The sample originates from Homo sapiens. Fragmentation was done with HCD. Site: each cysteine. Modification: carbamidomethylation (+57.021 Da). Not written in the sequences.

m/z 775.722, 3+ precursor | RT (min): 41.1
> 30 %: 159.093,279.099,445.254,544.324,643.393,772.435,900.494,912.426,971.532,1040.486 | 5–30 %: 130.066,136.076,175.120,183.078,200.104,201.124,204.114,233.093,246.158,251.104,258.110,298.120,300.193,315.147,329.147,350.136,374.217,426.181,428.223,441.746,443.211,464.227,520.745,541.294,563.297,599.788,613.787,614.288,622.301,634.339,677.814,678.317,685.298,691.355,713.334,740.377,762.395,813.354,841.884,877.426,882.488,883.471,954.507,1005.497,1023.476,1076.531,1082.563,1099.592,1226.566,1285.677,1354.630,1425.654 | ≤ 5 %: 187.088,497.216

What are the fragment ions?
175.120 y1 +R, 246.158 y2 +A, 374.217 y3 +Q, 445.254 y4 +A, 544.324 y5 +V, 643.393 y6 +V, 772.435 y7 +E, 900.494 y8 +Q, 971.532 y9 +A, 1099.592 y10 +Q, 1285.677 y11 +W, 279.099 b2 +YD, 350.136 b3 +A, 685.298 b6 +PTH, 813.354 b7 +Q, 912.426 b8 +V, 1040.486 b9 +Q, 520.745 b9++, 1226.566 b10 +W, 613.787 b10++, 1354.630 b11 +Q, 677.814 b11++, 1425.654 b12 +A, 713.334 b12++, 841.884 b14++ +QE, 882.488 y8-H2O, 883.471 y8-NH3, 441.746 y8-H2O++, 954.507 y9-NH3, 1082.563 y10-NH3, 541.294 y10-H2O++, 634.339 y11-H2O++, 251.104 a2, 200.104 QA internal, 258.110 QE internal, 315.147 QW internal, 329.147 AQE internal, 464.227 PTHQ internal, 563.297 PTHQV internal, 691.355 PTHQVQ internal, 136.076 immonium Y, 159.093 immonium W, 614.288 b10++ isotope, 678.317 b11++ isotope

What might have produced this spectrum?
YDAPTHQVQWQAQEVVAQAR (very high, 99%)

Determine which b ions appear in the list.
b2, b3, b6, b7, b8, b9, b10, b11, b12 and b14.

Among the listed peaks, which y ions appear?
y1, y2, y3, y4, y5, y6, y7, y8, y9, y10 and y11.